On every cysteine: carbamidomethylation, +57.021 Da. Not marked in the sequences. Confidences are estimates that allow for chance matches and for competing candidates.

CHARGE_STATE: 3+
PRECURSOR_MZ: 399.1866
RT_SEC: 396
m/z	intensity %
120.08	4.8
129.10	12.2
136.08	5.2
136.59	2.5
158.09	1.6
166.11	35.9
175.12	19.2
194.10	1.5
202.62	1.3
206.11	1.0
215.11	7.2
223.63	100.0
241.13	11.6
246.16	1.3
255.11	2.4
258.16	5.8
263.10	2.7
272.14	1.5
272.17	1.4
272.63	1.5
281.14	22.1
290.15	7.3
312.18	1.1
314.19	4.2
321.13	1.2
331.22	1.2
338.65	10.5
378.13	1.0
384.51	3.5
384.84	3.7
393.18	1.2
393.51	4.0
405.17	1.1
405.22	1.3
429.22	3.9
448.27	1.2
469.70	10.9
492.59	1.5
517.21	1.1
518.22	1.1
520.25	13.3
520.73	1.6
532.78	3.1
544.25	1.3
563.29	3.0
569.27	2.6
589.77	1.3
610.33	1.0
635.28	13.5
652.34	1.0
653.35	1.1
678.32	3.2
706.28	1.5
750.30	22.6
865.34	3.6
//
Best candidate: TRFDDDDRR (confidence 0.99)
PTMs: none | Precursor mass error: +0.2 ppm | Backbone bonds with an ion: 7 of 8 | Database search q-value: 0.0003 | From protein: Lupus La protein homolog (Ssb, P32067) | Residues: 377-385 | Measured neutral mass: 1194.538 Da
Fragment matches: 223.63 = y3++; 166.11 = y2++; 750.30 = b6+; 281.14 = y4++; 175.12 = y1+; 635.28 = b5+; 520.25 = b4+; 241.13 = b2-NH3+; 469.70 = y7++; 338.65 = y5++; 215.11 = y3-NH3++; 258.16 = b2+; 120.08 = imm. F; 314.19 = y2-NH3+; 393.51 = parent-NH3+++; 429.22 = y3-NH3+; 865.34 = b7+; 263.10 = int FD; 158.09 = y1-NH3+; 272.63 = y4-NH3++; 272.14 = y4-H2O++; 405.22 = b3+; 544.25 = y4-NH3+; 393.18 = parent-H2O+++; 331.22 = y2+; 378.13 = int FDD

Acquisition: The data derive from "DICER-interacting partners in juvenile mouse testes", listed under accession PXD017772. This sample is of Mus musculus origin. Sample conditions: material: testis lysate; time: 17-18 days postpartum; treatment: anti-DICER immunoprecipitation; extract: immunoprecipitate, on-bead trypsin digest. Proteolysis: trypsin. Acquisition: HCD on Q Exactive HF-X.